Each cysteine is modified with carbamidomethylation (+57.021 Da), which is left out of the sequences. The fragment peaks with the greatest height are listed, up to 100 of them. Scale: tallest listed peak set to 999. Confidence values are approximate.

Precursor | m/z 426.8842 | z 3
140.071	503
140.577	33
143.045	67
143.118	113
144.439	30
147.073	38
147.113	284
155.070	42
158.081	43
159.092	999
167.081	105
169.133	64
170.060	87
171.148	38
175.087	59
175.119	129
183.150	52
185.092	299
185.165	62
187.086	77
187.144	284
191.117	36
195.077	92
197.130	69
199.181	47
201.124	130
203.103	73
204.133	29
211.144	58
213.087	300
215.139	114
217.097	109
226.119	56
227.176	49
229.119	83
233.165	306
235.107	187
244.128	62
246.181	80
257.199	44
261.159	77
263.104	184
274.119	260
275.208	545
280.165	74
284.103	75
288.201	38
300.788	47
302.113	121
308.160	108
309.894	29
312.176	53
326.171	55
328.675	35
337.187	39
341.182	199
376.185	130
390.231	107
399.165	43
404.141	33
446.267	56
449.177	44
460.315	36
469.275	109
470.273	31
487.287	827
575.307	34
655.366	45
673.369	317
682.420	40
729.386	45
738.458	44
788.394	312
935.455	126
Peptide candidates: {"ETLFDWPDKK": "99%"}
Theoretical neutral mass: 1277.6292 Da; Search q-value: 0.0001; Protein match: Cysteine dioxygenase type 1 (Cdo1, P21816); Order not fixed by the main ion series: E1-L3
Labelled peaks:
y1: 147.113
y2: 275.208
y3: 390.231
y4: 487.287
y5: 673.369
y5^2: 337.187
y6: 788.394
y7: 935.455
y2-H2O: 257.199
y4-H2O: 469.275
y5-NH3^2: 328.675
b2-H2O: 213.087
b3-H2O: 326.171
a2: 203.103
int(TL-CO): 187.144
int(TL-H2O): 197.130
int(TL): 215.139
int(LF-CO): 233.165
int(FD-CO): 235.107
int(DK): 244.128
int(LF): 261.159
int(FD): 263.104
int(DW-CO): 274.119
int(DW): 302.113
int(PDK): 341.182
int(LFD): 376.185
int(DWP): 399.165
immonium W: 159.092

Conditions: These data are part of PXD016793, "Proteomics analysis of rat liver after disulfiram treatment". The specimen is from Rattus norvegicus. Sample conditions: strain: Sprague-Dawley; material: liver; treatment: disulfiram; dose: 100 mg/kg body weight; medium: standard diet; time: 12 weeks. The digesting enzyme was trypsin. Instrument: Q Exactive; fragmentation: HCD.